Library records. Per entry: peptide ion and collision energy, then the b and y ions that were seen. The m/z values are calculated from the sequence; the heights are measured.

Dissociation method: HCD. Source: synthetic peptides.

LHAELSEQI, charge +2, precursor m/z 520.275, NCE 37
132.102:53 y1
251.150:100 b2
260.160:5 y2
322.187:60 b3
326.177:6 b6++
451.230:90 b4
564.314:50 b5
651.346:30 b6
780.389:13 b7
908.447:3 b8

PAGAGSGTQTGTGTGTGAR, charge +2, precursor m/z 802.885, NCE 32
169.097:36 b2
175.119:17 y1
226.119:72 b3
297.156:54 b4
303.178:11 y3
354.177:18 b5
404.225:13 y4
441.209:18 b6
461.247:23 y5
498.231:4 b7
562.294:12 y6
582.784:4 y13++
599.278:12 b8
619.316:46 y7
654.811:8 y15++
690.329:5 y16++
718.840:21 y17++
720.363:18 y8
727.337:12 b9
754.358:13 y18++
777.385:82 y9
828.385:6 b10
878.433:100 y10
885.406:8 b11
1006.491:60 y11
1107.539:38 y12
1164.560:77 y13
1251.592:50 y14
1308.614:91 y15
1379.651:18 y16
1436.672:49 y17
1507.710:16 y18

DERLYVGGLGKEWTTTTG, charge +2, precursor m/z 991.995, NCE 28
177.087:6 y2
278.135:9 y3
379.182:7 y4
401.178:16 b3
480.230:7 y5
514.262:16 b4
659.344:26 b12++
666.309:16 y6
677.325:37 b5
752.383:30 b13++
776.394:73 b6
795.352:4 y7
802.907:28 b14++
833.415:24 b7
853.431:31 b15++
869.960:17 y16++
890.437:19 b8
903.955:32 b16++
923.447:13 y8
934.481:100 y17++
954.479:34 b17++
980.468:17 y9
1003.521:71 b9
1060.542:22 b10
1150.574:5 y11
1188.637:29 b11
1207.595:13 y12
1306.664:8 y13
1317.680:19 b12